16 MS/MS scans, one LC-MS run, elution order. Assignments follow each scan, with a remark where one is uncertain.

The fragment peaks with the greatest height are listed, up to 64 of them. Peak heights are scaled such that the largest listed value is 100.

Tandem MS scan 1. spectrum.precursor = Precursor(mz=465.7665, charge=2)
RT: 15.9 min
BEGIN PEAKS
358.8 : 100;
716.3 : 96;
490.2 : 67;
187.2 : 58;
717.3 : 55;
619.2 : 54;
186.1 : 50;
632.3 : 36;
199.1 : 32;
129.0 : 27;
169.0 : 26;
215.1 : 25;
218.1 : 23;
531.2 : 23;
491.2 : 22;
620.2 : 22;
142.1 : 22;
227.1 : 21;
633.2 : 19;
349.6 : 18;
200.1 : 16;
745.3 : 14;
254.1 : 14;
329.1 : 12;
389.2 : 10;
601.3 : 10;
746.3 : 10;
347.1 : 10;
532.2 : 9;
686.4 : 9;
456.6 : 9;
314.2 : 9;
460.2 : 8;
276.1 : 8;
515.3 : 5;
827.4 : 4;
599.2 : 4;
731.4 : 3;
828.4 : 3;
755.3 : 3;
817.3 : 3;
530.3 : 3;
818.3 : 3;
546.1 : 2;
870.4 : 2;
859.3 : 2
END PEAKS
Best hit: ANITALEAK [firm]
Mass error: +0.3 ppm
Bond coverage: 7 of 8
Precursor neutral mass: 929.518 Da
Peak identities: 129.0 is y1-H2O, 169.0 is b2-NH3, 186.1 is b2, 218.1 is y2, 329.1 is y3-H2O, 347.1 is y3, 456.6 is precursor-H2O(2+), 460.2 is y4, 531.2 is y5, 532.2 is y5 iso1, 632.3 is y6, 633.2 is y6 iso1, 745.3 is y7, 859.3 is y8

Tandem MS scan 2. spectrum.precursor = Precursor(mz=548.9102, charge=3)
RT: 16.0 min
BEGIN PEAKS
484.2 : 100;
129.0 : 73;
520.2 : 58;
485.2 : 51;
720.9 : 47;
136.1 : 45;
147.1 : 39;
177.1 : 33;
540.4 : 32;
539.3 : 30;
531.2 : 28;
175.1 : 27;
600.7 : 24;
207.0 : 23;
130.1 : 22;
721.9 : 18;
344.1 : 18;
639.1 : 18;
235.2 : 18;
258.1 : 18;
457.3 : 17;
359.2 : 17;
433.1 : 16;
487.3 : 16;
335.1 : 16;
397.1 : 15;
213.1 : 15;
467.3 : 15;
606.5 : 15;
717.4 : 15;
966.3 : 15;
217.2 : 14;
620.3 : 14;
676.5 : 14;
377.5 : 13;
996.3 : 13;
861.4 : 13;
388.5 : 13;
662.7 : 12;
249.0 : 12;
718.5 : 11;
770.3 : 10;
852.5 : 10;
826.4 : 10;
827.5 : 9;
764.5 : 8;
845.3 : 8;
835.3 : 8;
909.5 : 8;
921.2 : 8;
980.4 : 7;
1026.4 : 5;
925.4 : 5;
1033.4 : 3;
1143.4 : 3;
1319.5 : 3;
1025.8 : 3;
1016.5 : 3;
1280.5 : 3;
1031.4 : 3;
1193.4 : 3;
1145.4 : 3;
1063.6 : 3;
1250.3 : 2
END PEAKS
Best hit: GFYDRENSGWNSGR [good]
Mass error: +0.7 ppm
Bond coverage: 6 of 13
Precursor neutral mass: 1643.709 Da
Peak identities: 136.1 is immonium Y, 175.1 is y1, 177.1 is a2, 217.2 is y4(2+), 388.5 is y10(3+), 433.1 is y4, 639.1 is b5 or y11(2+), 676.5 is y6, 720.9 is y12(2+), 1026.4 is b9, 1145.4 is y10-NH3

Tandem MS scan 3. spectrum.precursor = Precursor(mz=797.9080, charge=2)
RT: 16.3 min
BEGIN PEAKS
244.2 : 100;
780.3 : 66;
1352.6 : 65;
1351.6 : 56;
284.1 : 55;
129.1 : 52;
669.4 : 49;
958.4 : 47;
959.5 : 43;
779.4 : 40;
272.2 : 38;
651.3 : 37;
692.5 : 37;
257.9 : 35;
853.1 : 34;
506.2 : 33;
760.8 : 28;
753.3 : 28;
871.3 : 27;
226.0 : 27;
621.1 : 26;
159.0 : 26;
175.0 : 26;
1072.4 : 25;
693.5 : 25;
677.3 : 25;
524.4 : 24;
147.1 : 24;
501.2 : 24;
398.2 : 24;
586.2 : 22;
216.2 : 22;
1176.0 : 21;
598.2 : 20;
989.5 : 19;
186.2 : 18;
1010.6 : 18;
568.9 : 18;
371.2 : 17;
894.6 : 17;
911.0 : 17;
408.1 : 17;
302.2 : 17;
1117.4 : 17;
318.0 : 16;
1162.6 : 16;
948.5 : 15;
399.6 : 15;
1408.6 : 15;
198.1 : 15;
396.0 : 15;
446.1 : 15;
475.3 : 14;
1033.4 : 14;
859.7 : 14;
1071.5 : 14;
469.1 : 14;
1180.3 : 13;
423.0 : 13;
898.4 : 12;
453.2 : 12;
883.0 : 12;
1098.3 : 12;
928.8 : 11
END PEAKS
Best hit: SVSSYISVQERDPK [good]
Mass error: +1.0 ppm
Bond coverage: 6 of 13
Species: Xenopus laevis
Precursor neutral mass: 1593.801 Da
Peak identities: 129.1 is y1-H2O, 147.1 is y1, 159.0 is a2, 226.0 is y2-H2O, 244.2 is y2, 506.2 is b5-H2O, 524.4 is b5, 871.3 is y7, 958.4 is y8, 1071.5 is y9, 1351.6 is b12, 1408.6 is y12

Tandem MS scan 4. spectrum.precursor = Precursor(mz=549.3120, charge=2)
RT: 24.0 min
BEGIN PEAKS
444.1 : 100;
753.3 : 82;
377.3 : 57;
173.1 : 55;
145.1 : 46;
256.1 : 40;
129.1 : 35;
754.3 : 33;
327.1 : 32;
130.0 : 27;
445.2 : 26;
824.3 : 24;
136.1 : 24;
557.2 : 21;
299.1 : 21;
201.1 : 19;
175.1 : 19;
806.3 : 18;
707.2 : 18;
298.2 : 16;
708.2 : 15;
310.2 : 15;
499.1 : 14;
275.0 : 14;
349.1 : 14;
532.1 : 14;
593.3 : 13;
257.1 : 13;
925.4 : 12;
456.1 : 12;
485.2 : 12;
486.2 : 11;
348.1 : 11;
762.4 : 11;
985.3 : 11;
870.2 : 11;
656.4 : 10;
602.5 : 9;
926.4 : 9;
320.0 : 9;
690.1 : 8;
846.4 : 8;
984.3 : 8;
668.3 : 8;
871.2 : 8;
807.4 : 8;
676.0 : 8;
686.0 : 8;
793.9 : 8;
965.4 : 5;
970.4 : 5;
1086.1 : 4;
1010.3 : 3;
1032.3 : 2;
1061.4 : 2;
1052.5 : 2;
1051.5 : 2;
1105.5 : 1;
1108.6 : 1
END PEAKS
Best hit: TATAPVIPAEK [firm]
Mass error: -3.1 ppm
Bond coverage: 6 of 10
Precursor neutral mass: 1096.609 Da
Peak identities: 145.1 is a2, 173.1 is b2, 256.1 is b3-H2O, 327.1 is b4-H2O, 377.3 is y7(2+), 444.1 is y4, 445.2 is y4 iso1, 557.2 is y5, 656.4 is y6, 753.3 is y7, 754.3 is y7 iso1, 806.3 is y8-H2O, 824.3 is y8, 925.4 is y9, 926.4 is y9 iso1

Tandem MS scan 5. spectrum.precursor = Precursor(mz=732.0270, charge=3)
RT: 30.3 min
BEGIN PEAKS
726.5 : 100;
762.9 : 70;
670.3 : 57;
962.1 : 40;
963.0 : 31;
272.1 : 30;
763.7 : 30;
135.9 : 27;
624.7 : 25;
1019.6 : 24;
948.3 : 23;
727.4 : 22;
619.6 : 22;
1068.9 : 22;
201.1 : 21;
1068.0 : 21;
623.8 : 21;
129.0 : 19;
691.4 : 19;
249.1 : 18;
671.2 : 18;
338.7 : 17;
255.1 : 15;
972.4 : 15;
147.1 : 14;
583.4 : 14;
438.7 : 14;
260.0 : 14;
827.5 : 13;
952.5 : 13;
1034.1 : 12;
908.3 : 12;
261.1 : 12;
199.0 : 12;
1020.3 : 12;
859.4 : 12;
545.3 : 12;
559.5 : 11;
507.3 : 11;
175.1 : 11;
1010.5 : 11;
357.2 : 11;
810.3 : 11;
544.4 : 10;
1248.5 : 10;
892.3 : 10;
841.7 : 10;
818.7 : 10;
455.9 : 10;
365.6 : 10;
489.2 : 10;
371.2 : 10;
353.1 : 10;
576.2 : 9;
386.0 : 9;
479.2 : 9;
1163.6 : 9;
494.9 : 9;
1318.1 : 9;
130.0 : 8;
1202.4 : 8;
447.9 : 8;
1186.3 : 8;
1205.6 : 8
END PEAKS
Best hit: RDFTRAELQEYDGVQNPR [firm]
Mass error: +1.3 ppm
Bond coverage: 9 of 17
Species: Xenopus laevis
Precursor neutral mass: 2193.059 Da
Peak identities: 129.0 is a1, 135.9 is immonium Y, 175.1 is y1, 255.1 is y2-NH3 or b2-NH3, 272.1 is y2 or b2, 338.7 is b5(2+), 386.0 is y3, 438.7 is b7(2+), 559.5 is b9(2+), 623.8 is b10(2+), 670.3 is y6, 671.2 is y6 iso1, 762.9 is b12(2+), 859.4 is b7-NH3, 948.3 is y8, 962.1 is y16(2+) or b16(2+), 972.4 is b8-NH3, 1010.5 is b17(2+) or y17-H2O(2+), 1019.6 is y17(2+), 1205.6 is y10

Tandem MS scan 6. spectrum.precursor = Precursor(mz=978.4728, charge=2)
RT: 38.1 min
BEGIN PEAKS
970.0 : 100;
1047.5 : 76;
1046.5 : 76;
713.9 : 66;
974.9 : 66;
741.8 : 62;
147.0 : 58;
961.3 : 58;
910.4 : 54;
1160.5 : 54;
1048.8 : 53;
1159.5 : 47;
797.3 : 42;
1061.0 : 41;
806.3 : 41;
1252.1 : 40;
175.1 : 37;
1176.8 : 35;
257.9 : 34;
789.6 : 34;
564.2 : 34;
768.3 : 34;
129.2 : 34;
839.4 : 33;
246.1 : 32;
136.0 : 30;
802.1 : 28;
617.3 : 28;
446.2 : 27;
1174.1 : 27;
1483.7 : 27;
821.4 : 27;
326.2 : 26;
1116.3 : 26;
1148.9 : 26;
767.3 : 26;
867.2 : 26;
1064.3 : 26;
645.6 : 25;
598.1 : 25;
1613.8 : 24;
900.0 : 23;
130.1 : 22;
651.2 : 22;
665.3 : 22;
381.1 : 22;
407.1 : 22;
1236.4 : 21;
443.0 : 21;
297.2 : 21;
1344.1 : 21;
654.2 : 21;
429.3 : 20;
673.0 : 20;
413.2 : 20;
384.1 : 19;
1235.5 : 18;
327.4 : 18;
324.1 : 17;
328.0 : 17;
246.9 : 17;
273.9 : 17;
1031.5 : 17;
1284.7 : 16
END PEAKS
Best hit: SGTVEGHELHAALGAMGYR [firm]
Mass error: -0.5 ppm
Bond coverage: 9 of 18
Precursor neutral mass: 1954.931 Da
Peak identities: 136.0 is immonium Y, 175.1 is y1, 246.1 is b3, 446.2 is a5, 651.2 is b7-NH3, 654.2 is y6, 741.8 is y14(2+), 767.3 is y7, 797.3 is b8, 806.3 is y15(2+), 821.4 is y8-NH3, 910.4 is b9, 1046.5 is y10, 1047.5 is b10, 1159.5 is y11, 1284.7 is b13-H2O

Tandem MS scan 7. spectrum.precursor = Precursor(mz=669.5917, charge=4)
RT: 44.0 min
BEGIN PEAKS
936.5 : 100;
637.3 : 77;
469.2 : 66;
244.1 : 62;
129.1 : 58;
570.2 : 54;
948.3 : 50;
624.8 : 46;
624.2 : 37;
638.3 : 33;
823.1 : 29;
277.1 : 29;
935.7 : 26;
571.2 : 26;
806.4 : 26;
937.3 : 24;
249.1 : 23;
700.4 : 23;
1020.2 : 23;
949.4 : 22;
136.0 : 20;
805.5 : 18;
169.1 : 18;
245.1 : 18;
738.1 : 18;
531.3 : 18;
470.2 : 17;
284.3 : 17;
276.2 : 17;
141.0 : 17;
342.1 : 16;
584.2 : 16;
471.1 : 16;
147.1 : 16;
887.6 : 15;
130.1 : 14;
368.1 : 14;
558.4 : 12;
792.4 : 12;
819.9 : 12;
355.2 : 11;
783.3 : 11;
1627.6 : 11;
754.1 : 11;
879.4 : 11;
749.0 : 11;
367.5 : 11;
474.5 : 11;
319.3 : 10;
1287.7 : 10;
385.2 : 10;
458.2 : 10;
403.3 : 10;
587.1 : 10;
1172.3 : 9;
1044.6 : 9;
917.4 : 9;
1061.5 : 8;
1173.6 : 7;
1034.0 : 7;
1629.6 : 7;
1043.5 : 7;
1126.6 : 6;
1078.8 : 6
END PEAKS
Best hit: KATPAPAPAPEDELDESEKALAAEPK [firm]
Mass error: +1.5 ppm
Bond coverage: 12 of 25
Precursor neutral mass: 2674.338 Da
Peak identities: 129.1 is y1-H2O, 147.1 is y1, 244.1 is y2, 319.3 is b7(2+), 355.2 is y3-H2O, 368.1 is b8(2+), 403.3 is b9(2+), 469.2 is b5, 470.2 is b5 iso1, 587.1 is y11(2+), 624.2 is y17(3+), 637.3 is b7, 792.4 is y23(3+), 805.5 is b9, 823.1 is y15(2+), 887.6 is y16(2+), 1020.2 is y19(2+), 1043.5 is y10, 1172.3 is y11, 1287.7 is y12

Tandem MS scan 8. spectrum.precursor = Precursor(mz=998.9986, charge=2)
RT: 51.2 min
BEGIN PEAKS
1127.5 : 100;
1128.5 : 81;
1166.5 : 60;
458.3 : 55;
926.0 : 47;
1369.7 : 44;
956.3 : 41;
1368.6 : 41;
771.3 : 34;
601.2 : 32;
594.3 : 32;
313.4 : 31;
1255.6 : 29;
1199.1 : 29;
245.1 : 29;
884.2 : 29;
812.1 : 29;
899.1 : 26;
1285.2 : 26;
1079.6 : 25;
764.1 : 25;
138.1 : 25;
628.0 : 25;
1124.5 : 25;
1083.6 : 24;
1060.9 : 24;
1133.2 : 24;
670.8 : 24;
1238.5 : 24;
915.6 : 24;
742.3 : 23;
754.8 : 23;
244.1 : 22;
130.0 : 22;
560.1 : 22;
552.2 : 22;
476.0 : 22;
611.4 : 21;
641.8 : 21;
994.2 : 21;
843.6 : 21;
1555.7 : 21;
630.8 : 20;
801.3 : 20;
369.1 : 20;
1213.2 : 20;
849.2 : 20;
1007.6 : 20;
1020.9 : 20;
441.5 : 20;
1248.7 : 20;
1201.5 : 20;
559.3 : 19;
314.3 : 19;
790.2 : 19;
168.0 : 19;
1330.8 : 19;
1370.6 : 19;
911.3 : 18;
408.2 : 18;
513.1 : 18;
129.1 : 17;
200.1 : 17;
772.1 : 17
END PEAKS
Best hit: AQNESVIQPDTENLPSVR [good]
Mass error: -1.8 ppm
Bond coverage: 6 of 17
Precursor neutral mass: 1995.983 Da
Peak identities: 200.1 is b2, 458.3 is y4, 513.1 is b5-NH3, 601.2 is a6, 611.4 is b6-H2O, 742.3 is b7, 915.6 is y8, 1127.5 is y10, 1128.5 is y10 iso1, 1166.5 is b11-NH3, 1255.6 is y11, 1368.6 is y12, 1369.7 is y12 iso1

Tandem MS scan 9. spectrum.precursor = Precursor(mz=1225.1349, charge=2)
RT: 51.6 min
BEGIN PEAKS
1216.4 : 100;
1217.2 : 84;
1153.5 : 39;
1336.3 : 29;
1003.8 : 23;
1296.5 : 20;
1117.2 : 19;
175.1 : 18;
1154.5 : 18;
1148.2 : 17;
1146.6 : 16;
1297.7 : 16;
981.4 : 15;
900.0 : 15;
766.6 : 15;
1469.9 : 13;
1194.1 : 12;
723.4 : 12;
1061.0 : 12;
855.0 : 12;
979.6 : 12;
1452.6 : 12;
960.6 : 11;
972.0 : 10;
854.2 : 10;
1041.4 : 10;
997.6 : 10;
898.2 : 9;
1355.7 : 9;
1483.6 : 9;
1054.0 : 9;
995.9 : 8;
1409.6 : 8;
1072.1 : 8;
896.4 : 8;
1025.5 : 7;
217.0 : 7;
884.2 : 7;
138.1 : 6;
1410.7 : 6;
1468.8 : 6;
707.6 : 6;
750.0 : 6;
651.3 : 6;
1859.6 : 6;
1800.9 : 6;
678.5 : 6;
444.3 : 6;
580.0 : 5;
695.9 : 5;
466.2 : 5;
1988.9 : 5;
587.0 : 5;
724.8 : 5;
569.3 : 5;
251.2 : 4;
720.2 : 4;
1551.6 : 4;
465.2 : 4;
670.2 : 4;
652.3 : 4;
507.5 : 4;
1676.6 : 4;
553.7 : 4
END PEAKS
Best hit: SEILHANSELSDIHIQSMLRR [firm]
Mass error: +0.4 ppm
Bond coverage: 9 of 20
Species: Xenopus laevis
Precursor neutral mass: 2448.255 Da
Peak identities: 175.1 is y1, 217.0 is b2, 444.3 is y3, 651.3 is b6, 678.5 is y11(2+), 900.0 is y15(2+), 981.4 is b9, 1003.8 is b18(2+) or y17(2+), 1061.0 is y18(2+), 1117.2 is y19(2+), 1153.5 is y9, 1154.5 is y9 iso1, 1216.4 is precursor-H2O(2+), 1296.5 is b12, 1297.7 is b12 iso1, 1355.7 is y11, 1409.6 is b13, 1410.7 is b13 iso1, 1468.8 is y12

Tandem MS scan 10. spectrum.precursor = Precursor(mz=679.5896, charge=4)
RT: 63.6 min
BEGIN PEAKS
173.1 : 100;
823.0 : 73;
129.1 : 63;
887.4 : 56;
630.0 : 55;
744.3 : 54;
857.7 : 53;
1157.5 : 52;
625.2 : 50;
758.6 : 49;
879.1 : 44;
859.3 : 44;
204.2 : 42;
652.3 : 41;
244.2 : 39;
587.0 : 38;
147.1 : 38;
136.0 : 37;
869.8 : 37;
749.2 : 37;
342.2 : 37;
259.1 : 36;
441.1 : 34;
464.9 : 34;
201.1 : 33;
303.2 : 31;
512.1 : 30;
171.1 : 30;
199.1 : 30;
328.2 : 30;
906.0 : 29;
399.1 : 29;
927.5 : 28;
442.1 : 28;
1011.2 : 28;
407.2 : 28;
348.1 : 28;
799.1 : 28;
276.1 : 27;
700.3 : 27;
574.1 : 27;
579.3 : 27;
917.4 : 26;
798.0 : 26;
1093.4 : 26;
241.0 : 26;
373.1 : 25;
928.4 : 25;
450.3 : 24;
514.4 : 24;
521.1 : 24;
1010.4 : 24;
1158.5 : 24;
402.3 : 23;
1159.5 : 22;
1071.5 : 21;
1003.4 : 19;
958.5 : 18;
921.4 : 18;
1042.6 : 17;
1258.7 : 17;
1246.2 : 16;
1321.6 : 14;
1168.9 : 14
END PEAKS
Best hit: ISQLEEELEEEQGNTELVNDRLK [good]
Mass error: +1.7 ppm
Bond coverage: 10 of 22
Species: Xenopus laevis
Precursor neutral mass: 2714.329 Da
Peak identities: 129.1 is y1-H2O, 147.1 is y1, 173.1 is a2, 201.1 is b2, 399.1 is y3-NH3, 630.0 is y11(2+), 700.3 is b6, 744.3 is y6, 758.6 is y13(2+), 823.0 is y14(2+), 857.7 is y7, 887.4 is y15(2+), 1071.5 is b9, 1093.4 is b19(2+), 1258.7 is y11

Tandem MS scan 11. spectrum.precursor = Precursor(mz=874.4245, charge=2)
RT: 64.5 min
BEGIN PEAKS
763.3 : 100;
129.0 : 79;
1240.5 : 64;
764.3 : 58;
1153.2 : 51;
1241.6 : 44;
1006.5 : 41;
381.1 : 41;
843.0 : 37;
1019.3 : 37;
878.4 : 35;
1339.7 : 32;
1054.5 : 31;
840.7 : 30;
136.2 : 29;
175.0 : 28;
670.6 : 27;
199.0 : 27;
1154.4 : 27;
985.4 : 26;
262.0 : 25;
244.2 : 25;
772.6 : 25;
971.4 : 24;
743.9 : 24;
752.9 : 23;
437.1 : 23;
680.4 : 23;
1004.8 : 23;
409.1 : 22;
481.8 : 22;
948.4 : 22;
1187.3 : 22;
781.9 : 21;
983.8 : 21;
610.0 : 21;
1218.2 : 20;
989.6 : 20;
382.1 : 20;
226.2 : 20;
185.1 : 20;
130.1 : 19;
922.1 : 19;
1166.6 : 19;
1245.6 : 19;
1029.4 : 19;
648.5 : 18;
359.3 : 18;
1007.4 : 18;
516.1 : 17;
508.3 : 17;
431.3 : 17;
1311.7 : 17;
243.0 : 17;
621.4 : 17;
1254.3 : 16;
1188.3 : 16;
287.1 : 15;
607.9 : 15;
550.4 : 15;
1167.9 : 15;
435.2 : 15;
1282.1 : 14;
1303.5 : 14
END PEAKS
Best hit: GFGFVSFKDPNDYVR [firm]
Mass error: -1.2 ppm
Bond coverage: 8 of 14
Species: Xenopus laevis
Precursor neutral mass: 1746.834 Da
Peak identities: 175.0 is y1, 262.0 is b3, 381.1 is a4, 409.1 is b4, 437.1 is y3, 508.3 is b5, 743.9 is y12(2+), 763.3 is y6, 764.3 is y6 iso1, 878.4 is y7, 985.4 is b9, 1006.5 is y8, 1007.4 is y8 iso1, 1240.5 is y10, 1241.6 is y10 iso1, 1339.7 is y11

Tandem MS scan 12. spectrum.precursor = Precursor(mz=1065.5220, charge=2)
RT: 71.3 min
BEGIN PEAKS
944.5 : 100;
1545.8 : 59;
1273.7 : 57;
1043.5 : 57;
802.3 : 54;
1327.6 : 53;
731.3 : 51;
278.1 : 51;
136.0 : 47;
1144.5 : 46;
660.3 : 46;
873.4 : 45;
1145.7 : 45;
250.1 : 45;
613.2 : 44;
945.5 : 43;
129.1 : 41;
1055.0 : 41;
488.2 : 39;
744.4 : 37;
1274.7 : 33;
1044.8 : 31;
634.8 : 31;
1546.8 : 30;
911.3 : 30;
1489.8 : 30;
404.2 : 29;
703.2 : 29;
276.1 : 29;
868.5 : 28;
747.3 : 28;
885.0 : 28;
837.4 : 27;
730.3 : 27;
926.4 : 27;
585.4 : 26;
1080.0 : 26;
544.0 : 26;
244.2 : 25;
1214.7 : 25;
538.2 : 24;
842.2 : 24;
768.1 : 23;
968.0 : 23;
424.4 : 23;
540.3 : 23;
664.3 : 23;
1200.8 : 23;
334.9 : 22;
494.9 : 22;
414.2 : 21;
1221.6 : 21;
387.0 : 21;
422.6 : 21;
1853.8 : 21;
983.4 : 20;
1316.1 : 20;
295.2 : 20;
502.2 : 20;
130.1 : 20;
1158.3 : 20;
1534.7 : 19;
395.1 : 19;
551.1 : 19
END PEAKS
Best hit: NYGSYGSQETVAAAATADLLK [firm]
Mass error: +0.8 ppm
Bond coverage: 11 of 20
Species: Xenopus laevis
Precursor neutral mass: 2129.029 Da
Peak identities: 136.0 is immonium Y, 250.1 is a2, 278.1 is b2, 404.2 is b4-H2O, 488.2 is y4, 660.3 is y6, 731.3 is y7, 802.3 is y8, 873.4 is y9, 926.4 is y10-H2O, 944.5 is y10, 945.5 is y10 iso1, 1043.5 is y11, 1144.5 is y12, 1273.7 is y13, 1274.7 is y13 iso1, 1545.8 is y16, 1546.8 is y16 iso1, 1853.8 is b19-NH3

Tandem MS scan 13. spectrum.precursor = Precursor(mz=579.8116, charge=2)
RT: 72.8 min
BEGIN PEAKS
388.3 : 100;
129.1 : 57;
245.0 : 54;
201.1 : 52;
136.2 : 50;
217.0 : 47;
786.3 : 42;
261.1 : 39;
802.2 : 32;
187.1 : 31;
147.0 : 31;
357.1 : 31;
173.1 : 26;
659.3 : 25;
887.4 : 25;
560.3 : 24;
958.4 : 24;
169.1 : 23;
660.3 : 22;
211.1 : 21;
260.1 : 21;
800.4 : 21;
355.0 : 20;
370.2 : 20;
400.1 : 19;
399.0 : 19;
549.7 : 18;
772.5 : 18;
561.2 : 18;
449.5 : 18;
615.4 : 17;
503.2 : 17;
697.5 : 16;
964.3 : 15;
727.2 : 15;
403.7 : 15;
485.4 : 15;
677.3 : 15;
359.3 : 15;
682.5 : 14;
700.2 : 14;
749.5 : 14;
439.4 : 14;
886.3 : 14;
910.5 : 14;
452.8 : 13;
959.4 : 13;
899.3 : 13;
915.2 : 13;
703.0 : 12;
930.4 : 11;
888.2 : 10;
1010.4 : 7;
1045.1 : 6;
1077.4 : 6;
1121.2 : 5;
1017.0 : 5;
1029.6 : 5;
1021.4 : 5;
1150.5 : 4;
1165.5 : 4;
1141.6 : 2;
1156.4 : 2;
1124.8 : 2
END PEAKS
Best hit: EAADIVNWLK [firm]
Mass error: +0.5 ppm
Bond coverage: 8 of 9
Species: Xenopus laevis
Precursor neutral mass: 1157.609 Da
Peak identities: 129.1 is y1-H2O, 147.0 is y1, 173.1 is a2, 201.1 is b2, 260.1 is y2, 560.3 is y4, 659.3 is y5, 772.5 is y6, 887.4 is y7, 888.2 is y7 iso1, 899.3 is b8, 958.4 is y8, 959.4 is y8 iso1, 1029.6 is y9

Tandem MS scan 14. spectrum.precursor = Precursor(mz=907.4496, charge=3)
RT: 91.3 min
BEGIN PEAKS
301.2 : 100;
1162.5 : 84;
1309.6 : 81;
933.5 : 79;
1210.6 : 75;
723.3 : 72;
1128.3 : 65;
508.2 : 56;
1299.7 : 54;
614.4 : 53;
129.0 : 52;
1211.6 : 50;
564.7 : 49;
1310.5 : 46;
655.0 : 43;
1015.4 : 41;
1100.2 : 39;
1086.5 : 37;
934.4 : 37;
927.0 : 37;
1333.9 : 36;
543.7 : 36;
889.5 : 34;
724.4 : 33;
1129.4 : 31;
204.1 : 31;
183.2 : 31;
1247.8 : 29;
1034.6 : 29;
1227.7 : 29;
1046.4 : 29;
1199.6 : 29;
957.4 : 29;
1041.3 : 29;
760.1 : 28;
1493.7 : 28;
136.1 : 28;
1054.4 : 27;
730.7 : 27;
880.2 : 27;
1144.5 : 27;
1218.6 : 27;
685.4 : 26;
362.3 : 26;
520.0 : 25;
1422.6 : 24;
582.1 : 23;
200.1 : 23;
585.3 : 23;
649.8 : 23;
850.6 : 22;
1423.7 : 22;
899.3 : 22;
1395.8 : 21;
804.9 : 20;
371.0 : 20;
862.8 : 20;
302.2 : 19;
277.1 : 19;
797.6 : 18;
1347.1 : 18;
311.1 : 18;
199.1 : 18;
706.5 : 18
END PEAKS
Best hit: NITHYEEQLVALFGSSMDLRDPGK [good]
Mass error: -0.2 ppm
Bond coverage: 11 of 23
Precursor neutral mass: 2719.327 Da
Peak identities: 129.0 is y1-H2O, 136.1 is immonium Y, 200.1 is a2, 204.1 is y2, 301.2 is y3, 311.1 is b3-H2O, 508.2 is b8(2+), 564.7 is b9(2+), 614.4 is b10(2+), 649.8 is b11(2+), 655.0 is y18(3+) or y12(2+), 685.4 is y6, 706.5 is b12(2+), 1015.4 is b8, 1046.4 is y19(2+), 1128.3 is y20(2+), 1162.5 is y11, 1199.6 is a10, 1210.6 is b21(2+), 1227.7 is b10, 1309.6 is y12, 1310.5 is y12 iso1, 1422.6 is y13, 1423.7 is y13 iso1, 1493.7 is y14

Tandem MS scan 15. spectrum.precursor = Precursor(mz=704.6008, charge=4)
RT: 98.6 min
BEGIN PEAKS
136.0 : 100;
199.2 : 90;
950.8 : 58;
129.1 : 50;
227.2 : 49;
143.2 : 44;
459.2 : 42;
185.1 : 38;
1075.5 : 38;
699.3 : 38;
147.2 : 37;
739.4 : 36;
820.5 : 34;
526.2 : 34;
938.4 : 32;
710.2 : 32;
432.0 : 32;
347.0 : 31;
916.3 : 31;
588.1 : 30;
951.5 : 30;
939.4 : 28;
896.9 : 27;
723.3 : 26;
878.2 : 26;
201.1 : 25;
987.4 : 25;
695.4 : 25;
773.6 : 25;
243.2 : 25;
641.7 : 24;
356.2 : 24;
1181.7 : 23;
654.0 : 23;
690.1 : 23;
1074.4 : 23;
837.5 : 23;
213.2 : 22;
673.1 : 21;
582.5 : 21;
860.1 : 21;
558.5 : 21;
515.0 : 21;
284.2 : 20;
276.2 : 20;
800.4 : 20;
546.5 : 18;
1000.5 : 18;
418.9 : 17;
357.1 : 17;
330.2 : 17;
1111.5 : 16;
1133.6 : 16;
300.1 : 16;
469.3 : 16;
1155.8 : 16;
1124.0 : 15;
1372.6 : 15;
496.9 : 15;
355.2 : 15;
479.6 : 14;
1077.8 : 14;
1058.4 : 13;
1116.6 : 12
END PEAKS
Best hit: LLETESFQNNEIDTGWLDHLIAEK [firm]
Mass error: +1.0 ppm
Bond coverage: 8 of 23
Species: Xenopus laevis
Precursor neutral mass: 2814.374 Da
Peak identities: 129.1 is y1-H2O, 147.2 is y1, 199.2 is a2, 227.2 is b2, 276.2 is y2, 330.2 is y3-NH3, 347.0 is y3, 356.2 is b3, 699.3 is y12(2+), 710.2 is b12(2+) or y6, 820.5 is y14(2+) or b7, 837.5 is b15-H2O(2+), 938.4 is y8, 1181.7 is y10

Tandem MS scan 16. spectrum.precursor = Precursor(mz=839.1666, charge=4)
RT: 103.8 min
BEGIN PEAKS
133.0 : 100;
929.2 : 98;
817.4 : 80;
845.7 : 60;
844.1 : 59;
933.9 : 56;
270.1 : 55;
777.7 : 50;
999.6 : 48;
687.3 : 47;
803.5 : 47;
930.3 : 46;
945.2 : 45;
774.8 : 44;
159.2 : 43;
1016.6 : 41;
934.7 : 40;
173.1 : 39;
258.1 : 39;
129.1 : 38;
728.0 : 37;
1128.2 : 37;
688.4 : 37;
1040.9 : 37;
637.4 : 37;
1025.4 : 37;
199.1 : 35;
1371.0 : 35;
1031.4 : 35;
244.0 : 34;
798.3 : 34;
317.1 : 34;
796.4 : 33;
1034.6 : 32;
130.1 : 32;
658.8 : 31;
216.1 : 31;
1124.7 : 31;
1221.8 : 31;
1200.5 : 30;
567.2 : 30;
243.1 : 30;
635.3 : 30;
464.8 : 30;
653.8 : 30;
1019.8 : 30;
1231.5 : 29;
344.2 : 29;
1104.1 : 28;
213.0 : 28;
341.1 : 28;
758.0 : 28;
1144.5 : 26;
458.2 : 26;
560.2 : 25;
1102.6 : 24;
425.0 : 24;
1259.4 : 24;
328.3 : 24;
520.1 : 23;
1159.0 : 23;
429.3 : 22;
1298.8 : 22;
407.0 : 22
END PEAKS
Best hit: EGISQEALHTQMQTSVQEISNLIEPMAAAAR [tentative]
Precursor neutral mass: 3352.637 Da
Peak identities: 159.2 is a2 or y3(2+), 317.1 is y3, 344.2 is y7(2+), 687.3 is y7, 999.6 is b18(2+), 1144.5 is y21(2+)

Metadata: The analysed material came from Xenopus laevis. Experimental condition: material: egg extract; extract: biotinylated H3.3 N-terminal tail peptide pull-down, streptavidin beads. The protease here was trypsin. MS/MS on Orbitrap Fusion, fragmentation by HCD. Expect fragment mass errors of up to 0.5 m/z.